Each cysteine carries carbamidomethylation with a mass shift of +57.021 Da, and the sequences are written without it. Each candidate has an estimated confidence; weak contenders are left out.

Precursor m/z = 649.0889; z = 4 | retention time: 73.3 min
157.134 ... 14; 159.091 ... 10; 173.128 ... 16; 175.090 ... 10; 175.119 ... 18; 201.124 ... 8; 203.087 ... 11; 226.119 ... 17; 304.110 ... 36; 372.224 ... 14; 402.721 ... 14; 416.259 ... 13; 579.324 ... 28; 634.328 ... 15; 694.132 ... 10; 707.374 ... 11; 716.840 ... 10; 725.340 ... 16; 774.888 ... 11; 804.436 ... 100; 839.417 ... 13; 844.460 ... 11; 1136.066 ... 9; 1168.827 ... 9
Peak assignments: y1 +R (175.119) | y3 +IQ (416.259) | y4 +Y (579.324) | y5 +Q (707.374) | y6 +P (804.436) | y6^2+ (402.721) | b12^2+ (725.340) | b13^2+ +V (774.888) | b12-NH3^2+ (716.840) | internal-PQ (226.119)
Top candidate: EQLHFGRPSSYFVQLPQYIQR 0.90
Modifications: none
Formula: C120H177N33O32
Theoretical neutral mass: 2592.3237 Da
Explained intensity: 56%
Backbone bonds with an ion: 7 of 20
Neutral mass: 2592.326 Da
Order taken from the database: E1-F12, Q14-L15, I19-Q20

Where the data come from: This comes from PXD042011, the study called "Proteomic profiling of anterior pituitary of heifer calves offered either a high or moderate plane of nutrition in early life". Sampled organism(s): Bos taurus. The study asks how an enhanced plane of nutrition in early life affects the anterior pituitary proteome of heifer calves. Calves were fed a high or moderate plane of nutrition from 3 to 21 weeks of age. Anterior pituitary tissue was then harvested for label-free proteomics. Conditions of this sample: material: anterior pituitary; treatment: high plane of nutrition; time: 21 weeks of age. Proteins were cut into peptides with trypsin. Run on Q Exactive HF, fragmented with HCD.